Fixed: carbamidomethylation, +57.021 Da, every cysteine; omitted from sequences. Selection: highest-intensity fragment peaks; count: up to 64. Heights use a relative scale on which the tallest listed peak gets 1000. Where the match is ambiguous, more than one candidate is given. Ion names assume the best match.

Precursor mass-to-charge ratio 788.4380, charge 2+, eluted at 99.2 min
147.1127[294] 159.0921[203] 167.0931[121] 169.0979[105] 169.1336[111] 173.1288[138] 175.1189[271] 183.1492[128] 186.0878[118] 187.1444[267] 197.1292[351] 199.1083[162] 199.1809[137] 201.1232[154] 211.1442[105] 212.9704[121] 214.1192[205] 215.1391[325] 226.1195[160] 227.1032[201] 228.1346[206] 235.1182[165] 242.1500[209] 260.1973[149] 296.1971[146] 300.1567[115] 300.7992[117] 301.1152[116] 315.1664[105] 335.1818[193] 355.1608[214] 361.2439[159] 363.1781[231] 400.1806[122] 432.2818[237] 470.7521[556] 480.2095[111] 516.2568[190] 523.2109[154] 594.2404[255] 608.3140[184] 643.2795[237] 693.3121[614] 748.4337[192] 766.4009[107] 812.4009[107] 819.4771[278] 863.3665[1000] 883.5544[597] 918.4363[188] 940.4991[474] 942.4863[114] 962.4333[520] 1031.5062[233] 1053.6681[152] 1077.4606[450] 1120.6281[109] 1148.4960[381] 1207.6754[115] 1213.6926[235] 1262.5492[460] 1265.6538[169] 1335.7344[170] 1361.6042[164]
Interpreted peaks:
b7 693.3121
y8 883.5544
y1 147.1127
b6 594.2404
y4 432.2818
y11 1213.6926
b10 1031.5062
b4 363.1781
a4 335.1818
b10^2+ 516.2568
b9 918.4363
b12^2+ 608.3140
b3 226.1195
y3 361.2439
b5 523.2109
y10 1053.6681
y2 260.1973
Candidate peptides:
1. AGPHCAVPQLIATLK - 99%
PTMs: only the fixed ones
Elemental formula: C70H118N20O19S
Calculated mass: 1574.8603 Da
Error: +0.7 ppm
Matched intensity: 29%
Bond coverage: 11 of 14
Source protein: Platelet factor 4 (Pf4, P06765)
Location: 67-81
Protein's organism: Rattus norvegicus
Order not fixed by the main ion series: A1-P3, P8-Q9

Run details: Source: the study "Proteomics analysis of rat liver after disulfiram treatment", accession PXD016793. Organism of origin: Rattus norvegicus. Recorded for this sample: strain: Sprague-Dawley; material: liver; treatment: none (standard diet alone); dose: 0 mg/kg body weight; medium: standard diet; time: 12 weeks. The proteins had been digested by trypsin. Instrument: Q Exactive, HCD.